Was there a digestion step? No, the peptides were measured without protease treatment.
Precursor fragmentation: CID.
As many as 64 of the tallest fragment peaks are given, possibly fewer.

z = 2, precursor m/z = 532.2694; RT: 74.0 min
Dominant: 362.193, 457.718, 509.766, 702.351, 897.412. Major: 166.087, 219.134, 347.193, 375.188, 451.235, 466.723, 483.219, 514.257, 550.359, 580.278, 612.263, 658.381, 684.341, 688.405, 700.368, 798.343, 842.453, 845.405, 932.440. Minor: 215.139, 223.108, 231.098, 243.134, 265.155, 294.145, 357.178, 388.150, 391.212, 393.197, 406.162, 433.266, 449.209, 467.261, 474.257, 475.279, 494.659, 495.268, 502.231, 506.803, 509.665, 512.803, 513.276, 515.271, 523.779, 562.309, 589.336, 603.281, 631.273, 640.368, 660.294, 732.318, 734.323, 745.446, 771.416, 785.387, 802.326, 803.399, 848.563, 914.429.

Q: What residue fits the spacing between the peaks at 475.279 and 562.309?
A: With a residue mass of 87.032, serine (S) matches the gap of 87.030.

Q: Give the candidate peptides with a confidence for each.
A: QEIMSITEL (confidence 0.99)

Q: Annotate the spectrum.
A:
| m/z | ion |
|---|---|
| 243.134 | y2-H2O |
| 362.193 | y3 |
| 475.279 | y4 |
| 502.231 | b4 |
| 562.309 | y5 |
| 684.341 | b6-H2O |
| 702.351 | b6 |
| 785.387 | b7-H2O |
| 803.399 | b7 |
| 914.429 | b8-H2O |
| 932.440 | b8 |
Another precursor seems to contribute: AEGPQEWVF, 2+, precursor 531.75. Ions: y1 166.087, y2 265.155, y3 451.235, b5 483.219, y4 580.278, b6 612.263, b7 798.343, b8 897.412